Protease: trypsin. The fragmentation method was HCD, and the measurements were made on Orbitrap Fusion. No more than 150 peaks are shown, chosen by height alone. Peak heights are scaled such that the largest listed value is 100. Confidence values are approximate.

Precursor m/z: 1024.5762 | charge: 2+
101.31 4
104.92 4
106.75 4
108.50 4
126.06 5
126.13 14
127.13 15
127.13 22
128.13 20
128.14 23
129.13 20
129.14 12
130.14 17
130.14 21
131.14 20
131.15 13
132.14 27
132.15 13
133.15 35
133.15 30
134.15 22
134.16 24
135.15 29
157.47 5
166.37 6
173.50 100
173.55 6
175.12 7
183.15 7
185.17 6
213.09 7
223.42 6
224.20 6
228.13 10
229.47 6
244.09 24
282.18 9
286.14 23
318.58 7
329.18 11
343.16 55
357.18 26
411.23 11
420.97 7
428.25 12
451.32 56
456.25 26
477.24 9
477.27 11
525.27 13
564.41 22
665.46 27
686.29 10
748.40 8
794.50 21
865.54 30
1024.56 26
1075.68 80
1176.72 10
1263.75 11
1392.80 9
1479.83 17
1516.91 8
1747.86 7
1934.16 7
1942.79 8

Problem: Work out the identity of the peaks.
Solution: reporter ion 126.13 | reporter ion 127.13 | reporter ion 127.13 | reporter ion 128.13 | reporter ion 128.14 | reporter ion 129.13 | reporter ion 129.14 | reporter ion 130.14 | reporter ion 130.14 | reporter ion 131.14 | reporter ion 131.15 | reporter ion 132.14 | reporter ion 132.15 | reporter ion 133.15 | reporter ion 133.15 | reporter ion 134.15 | reporter ion 134.16 | reporter ion 135.15 | internal GAV 228.13 | internal DGA 244.09 | internal PIA 282.18 | b3 286.14 | a4 329.18 | internal DGAV 343.16 | b4 357.18 | internal PIAE 411.23 | a5 428.25 | y1 451.32 | b5 456.25 | y2 564.41 | y3 665.46 | y4 794.50 | y5 865.54 | y7 1075.68 | y8 1176.72 | y9 1263.75 | y10 1392.80 | y11 1479.83

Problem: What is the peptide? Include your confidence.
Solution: IDGAVISESTPIAETIK(+304.21) - 0.99

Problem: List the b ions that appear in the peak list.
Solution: b3, b4 and b5.

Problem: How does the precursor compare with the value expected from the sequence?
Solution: From the calculated m/z, 1024.5759, an error of +0.2 ppm follows.